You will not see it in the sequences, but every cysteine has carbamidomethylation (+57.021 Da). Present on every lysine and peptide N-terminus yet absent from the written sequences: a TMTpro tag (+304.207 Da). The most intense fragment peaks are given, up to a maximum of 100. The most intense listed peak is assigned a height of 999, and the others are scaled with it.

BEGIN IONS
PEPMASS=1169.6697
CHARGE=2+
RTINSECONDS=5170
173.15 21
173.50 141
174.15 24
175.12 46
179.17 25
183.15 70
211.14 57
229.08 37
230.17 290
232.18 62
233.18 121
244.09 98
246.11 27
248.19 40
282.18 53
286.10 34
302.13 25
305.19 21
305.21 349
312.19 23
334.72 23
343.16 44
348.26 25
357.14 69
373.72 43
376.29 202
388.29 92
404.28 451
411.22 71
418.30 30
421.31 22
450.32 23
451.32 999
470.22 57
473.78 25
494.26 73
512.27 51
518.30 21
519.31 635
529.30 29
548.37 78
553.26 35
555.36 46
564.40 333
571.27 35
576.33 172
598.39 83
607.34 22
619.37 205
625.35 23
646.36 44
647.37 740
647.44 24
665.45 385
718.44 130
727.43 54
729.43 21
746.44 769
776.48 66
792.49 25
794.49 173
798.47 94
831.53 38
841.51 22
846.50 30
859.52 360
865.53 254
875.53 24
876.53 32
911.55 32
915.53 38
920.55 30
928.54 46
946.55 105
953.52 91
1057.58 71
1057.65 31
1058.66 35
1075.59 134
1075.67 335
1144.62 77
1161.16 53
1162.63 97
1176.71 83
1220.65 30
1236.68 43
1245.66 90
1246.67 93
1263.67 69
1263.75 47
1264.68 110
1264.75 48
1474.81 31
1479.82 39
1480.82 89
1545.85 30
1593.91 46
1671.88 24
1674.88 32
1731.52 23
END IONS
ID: VDGAVISESTPIAETIK
Confidence: very strong, 99%
Could also be: nothing close
Mods: only the fixed ones | Formula: C91[13C]14H178N20[15N]4O34 | Monoisotopic mass: 2337.3288 Da | Precursor mass error: -1.7 ppm | Bond coverage: 15 of 16 | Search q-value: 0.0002 | Species: Rattus norvegicus | Observed mass: 2337.325 Da
Marked peaks:
mz,ion
451.32,y1 +K
564.40,y2 +I
665.45,y3 +T
794.49,y4 +E
865.53,y5 +A
1075.67,y7 +PI
1176.71,y8 +T
1263.75,y9 +S
1479.82,y11 +SE
404.28,b1 +V
519.31,b2 +D
576.33,b3 +G
647.37,b4 +A
746.44,b5 +V
859.52,b6 +I
946.55,b7 +S
1075.59,b8 +E
1162.63,b9 +S
1263.67,b10 +T
647.44,y3-H2O
776.48,y4-H2O
1057.65,y7-H2O
841.51,b6-H2O
928.54,b7-H2O
1057.58,b8-H2O
1144.62,b9-H2O
1245.66,b10-H2O
376.29,a1
619.37,a4
718.44,a5
831.53,a6
1161.16,precursor-NH3²⁺
183.15,internal-PI-CO
211.14,internal-PI
244.09,internal-DGA
282.18,internal-PIA
302.13,internal-AET
312.19,internal-TPI
343.16,internal-DGAV
411.22,internal-PIAE
512.27,internal-PIAET
625.35,internal-PIAETI
305.21,cleaved tag
1058.66,y7-H2O M+1
1246.67,b10-H2O M+1
1264.75,y9 M+1

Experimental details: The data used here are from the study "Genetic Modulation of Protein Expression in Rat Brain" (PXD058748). In terms of species, the sample is from Rattus norvegicus. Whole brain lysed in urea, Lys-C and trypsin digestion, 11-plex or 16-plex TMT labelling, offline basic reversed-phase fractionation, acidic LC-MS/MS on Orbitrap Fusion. The sample: material: whole brain. The proteins had been digested by trypsin. MS2 spectra: HCD, acquired on Orbitrap Fusion.